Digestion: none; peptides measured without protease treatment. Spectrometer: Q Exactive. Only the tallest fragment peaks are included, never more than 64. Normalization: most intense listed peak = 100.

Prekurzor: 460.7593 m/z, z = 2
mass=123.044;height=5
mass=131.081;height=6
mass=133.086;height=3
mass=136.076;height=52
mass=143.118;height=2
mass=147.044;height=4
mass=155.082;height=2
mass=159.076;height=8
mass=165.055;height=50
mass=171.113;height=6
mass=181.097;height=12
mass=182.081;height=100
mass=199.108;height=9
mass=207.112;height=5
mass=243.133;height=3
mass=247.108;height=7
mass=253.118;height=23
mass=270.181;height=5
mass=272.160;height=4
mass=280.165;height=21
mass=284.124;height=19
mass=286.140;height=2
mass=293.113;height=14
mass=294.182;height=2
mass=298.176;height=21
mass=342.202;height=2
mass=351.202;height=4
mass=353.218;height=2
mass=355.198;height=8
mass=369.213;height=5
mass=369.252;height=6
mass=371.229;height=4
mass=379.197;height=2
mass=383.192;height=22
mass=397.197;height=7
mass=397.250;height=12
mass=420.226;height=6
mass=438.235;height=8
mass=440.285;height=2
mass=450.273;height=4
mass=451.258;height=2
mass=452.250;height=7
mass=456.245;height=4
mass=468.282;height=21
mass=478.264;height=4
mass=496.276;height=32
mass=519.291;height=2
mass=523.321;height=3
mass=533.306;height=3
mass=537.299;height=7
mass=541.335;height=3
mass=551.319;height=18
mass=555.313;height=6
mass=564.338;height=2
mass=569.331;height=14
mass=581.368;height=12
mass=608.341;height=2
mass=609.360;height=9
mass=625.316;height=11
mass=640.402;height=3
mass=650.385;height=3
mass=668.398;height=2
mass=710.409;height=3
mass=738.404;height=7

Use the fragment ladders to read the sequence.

The neutral mass is 919.504 Da for the 2+ precursor at m/z 460.7593.

The y series goes from the C-terminus, and its starting value is water plus a proton (19.018):
y1 182.081: +163.063 = Y
y2 253.118: +71.037 = A
y4 451.258: +198.140 = possibly V + V
From the end of the y ladder to the whole peptide (MH+): 469.25 = a gap that this step does not resolve

We read the b series from the N-terminus, starting from a proton (1.007):
b2 159.076: +158.069 = possibly A + S, or G + T (order not shown)
b3 272.160: +113.084 = L/I
b4 369.213: +97.053 = P
b6 569.331: +200.118 = possibly L/I + S, or T + V (order not shown)
b7 668.398: +99.067 = V
From the final b ion to the full peptide (MH+, water subtracted): 234.10 = possibly A + Y, or F + S, or H + P (order not shown)

The complement of y 451.258 lies 101.05 from b 369.213: T
The complement of y 451.258 lies 99.07 from b 569.331: V

That gives <158.069>LPTVVAY; these steps do not settle the rest. Mass does not tell L from I, so L stands for either.

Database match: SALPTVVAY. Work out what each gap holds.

158.069: SA, 158.069 by calculation
Total: 919.501 Da calculated, 919.504 Da from the precursor.

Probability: 0.90
Also possible: ITGPSVIAY [0.10]
What each peak is, assuming the first: {"a2": 131.081, "imm. Y": 136.076, "b2": 159.076, "y1": 182.081, "y2": 253.118, "int. VVA": 270.181, "b3": 272.160, "int. PTV-H2O": 280.165, "int. PTV": 298.176, "b4-H2O": 351.202, "b4": 369.213, "int. TVVA": 371.229, "y4": 451.258, "int. PTVVA": 468.282, "a6": 541.335, "b6-H2O": 551.319, "b6": 569.331, "a7": 640.402, "b7-H2O": 650.385, "b7": 668.398}